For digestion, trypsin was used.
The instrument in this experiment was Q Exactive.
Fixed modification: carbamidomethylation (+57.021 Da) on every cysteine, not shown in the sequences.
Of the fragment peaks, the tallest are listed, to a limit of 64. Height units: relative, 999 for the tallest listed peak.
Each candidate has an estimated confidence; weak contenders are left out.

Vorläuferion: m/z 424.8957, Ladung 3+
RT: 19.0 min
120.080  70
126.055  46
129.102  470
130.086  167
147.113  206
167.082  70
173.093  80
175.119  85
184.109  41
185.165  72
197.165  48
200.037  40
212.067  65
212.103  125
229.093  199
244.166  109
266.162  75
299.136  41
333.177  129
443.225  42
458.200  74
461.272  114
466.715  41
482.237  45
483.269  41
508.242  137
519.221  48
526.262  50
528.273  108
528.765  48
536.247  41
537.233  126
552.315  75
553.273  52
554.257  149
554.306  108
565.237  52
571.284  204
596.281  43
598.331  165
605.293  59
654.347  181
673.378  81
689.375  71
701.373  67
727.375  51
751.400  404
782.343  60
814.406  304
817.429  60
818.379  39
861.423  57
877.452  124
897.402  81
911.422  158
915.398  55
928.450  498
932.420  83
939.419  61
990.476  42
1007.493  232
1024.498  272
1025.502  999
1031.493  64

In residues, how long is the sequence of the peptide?
The peptide is 11 residues long.

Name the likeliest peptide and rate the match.
KIVNGNHDFTK [firm, 99%]

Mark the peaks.
129.102 (y1-H2O) | 147.113 (y1) | 130.086 (y1-NH3) | 932.420 (y8) | 458.200 (y8-NH3++) | 120.080 (imm(F)) | 1031.493 (y9) | 861.423 (b8-NH3) | 915.398 (y8-NH3) | 466.715 (y8++) | 818.379 (y7)
Likely also present: NNITAGVPNSEHKGEK (4+), giving 229.093 (b2) | 333.177 (y3) | 443.225 (b4) | 461.272 (y4) | 571.284 (b6) | 598.331 (y5) | 727.375 (y6) | 814.406 (y7) | 928.450 (y8) | 1025.502 (y9)